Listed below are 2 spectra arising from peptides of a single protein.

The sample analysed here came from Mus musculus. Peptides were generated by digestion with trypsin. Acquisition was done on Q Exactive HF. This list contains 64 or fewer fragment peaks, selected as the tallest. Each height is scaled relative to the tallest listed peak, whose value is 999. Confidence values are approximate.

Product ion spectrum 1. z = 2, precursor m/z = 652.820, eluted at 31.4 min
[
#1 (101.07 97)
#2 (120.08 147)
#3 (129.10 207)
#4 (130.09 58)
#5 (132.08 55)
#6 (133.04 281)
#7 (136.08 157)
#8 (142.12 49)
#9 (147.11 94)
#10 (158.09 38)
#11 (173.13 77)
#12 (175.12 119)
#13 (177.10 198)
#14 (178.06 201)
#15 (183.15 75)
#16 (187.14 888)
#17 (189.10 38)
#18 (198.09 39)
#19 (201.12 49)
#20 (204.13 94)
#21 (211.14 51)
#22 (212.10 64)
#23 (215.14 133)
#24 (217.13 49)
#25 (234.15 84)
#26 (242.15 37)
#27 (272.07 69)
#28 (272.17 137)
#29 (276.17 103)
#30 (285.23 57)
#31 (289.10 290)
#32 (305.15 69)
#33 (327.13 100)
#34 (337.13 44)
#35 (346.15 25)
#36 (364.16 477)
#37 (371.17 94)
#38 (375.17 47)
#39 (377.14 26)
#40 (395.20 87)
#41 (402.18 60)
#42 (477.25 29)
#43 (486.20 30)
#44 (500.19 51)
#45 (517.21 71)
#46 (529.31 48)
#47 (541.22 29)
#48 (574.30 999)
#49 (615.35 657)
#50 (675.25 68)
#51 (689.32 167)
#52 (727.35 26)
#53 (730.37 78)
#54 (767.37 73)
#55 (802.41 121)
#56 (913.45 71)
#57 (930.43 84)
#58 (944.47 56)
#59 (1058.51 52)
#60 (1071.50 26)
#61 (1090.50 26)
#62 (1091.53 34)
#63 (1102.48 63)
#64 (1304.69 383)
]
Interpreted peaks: y5 = 574.30, a2 = 187.14, y3 = 364.16, immonium C(cam) = 133.04, y1-H2O = 129.10, y6 = 689.32, b2 = 215.14, y7 = 802.41, immonium Q = 101.07, y1 = 147.11, internal PIC(cam) = 371.17, y2 = 204.13, y8-NH3 = 913.45, internal C(cam)QLD = 517.21, internal IC(cam)Q = 402.18, y1-NH3 = 130.09, b3 = 375.17, b4-NH3 = 486.20, y4 = 477.25, y9 = 1090.50, y3-H2O = 346.15
Ranked matches:
- TIC(cam)QLDPIC(cam)GK (prob. 99%)

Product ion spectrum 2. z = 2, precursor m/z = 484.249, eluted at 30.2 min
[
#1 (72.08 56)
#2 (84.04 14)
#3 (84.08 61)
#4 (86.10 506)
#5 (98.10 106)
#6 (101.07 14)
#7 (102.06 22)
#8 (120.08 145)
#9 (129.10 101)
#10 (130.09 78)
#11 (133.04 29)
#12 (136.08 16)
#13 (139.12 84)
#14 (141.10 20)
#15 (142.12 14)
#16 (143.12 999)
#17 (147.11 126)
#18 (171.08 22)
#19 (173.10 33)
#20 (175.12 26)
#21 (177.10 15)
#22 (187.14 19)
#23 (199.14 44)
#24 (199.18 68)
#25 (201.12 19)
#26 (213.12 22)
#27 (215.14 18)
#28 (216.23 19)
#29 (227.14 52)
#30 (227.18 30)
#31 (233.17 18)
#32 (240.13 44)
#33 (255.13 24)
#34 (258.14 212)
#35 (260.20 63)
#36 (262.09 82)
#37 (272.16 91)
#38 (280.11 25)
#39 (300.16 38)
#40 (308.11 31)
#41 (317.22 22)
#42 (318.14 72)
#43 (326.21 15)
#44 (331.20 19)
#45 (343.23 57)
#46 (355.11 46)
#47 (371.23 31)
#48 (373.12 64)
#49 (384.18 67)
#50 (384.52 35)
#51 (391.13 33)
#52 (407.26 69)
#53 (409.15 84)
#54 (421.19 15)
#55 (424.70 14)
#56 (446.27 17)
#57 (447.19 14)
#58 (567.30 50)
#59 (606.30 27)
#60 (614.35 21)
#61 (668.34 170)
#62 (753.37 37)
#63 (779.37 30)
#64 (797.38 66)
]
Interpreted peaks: a1 = 143.12, immonium L/I = 86.10, y5 = 668.34, immonium F = 120.08, y1 = 147.11, y1-H2O = 129.10, a2 = 272.16, internal TC(cam)F = 409.15, internal TC(cam) = 262.09, y1-NH3 = 130.09, y3 = 407.26, y6 = 797.38, internal ETC(cam)-H2O = 373.12, y2 = 260.20, immonium K-NH3 = 84.08, y4 = 567.30, b2 = 300.16, internal ETC(cam) = 391.13, internal C(cam)F = 308.11, y6-H2O = 779.37, immonium C(cam) = 133.04, internal C(cam)F-CO = 280.11, immonium E = 102.06, internal C(cam)FL = 421.19, immonium E-H2O = 84.04
Ranked matches:
- (cam)-LETC(cam)FLK (prob. 90%)

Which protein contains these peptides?
Fibrillin-1 (Fbn1, Q61554).